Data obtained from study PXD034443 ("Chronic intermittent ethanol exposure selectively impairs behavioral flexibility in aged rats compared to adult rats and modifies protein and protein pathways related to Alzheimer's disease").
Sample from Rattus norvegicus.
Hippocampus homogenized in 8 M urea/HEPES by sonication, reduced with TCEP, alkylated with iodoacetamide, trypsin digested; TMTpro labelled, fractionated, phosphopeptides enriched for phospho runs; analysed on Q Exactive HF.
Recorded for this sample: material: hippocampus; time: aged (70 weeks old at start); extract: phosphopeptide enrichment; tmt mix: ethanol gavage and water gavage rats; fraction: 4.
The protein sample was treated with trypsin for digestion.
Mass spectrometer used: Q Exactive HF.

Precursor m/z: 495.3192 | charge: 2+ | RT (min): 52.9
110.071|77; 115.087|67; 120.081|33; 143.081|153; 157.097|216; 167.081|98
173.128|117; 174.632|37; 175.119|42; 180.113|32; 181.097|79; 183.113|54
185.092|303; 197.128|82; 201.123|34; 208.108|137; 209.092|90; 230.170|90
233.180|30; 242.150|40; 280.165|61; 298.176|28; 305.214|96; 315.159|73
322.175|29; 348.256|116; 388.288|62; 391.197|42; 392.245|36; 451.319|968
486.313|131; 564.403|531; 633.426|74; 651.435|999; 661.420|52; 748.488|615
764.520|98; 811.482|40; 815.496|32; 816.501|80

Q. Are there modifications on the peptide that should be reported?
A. Yes. Modification list: a TMTpro tag on K7.

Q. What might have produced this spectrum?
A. AAVPSIK(tmtpro), very likely

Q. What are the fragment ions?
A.
- y1, 451.32
- y2, 564.40
- y3, 651.44
- y4, 748.49
- b2, 143.08
- b3, 242.15
- y3-H2O, 633.43
- a2, 115.09
- prec-H2O++, 486.31
- int(PS-CO), 157.10
- int(PS-H2O), 167.08
- int(SI-CO), 173.13
- int(SI-H2O), 183.11
- int(PS), 185.09
- int(VP), 197.13
- int(SI), 201.12
- int(PSI-H2O), 280.17
- int(PSI), 298.18
- tag ion, 305.21

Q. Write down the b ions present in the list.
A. b2 and b3.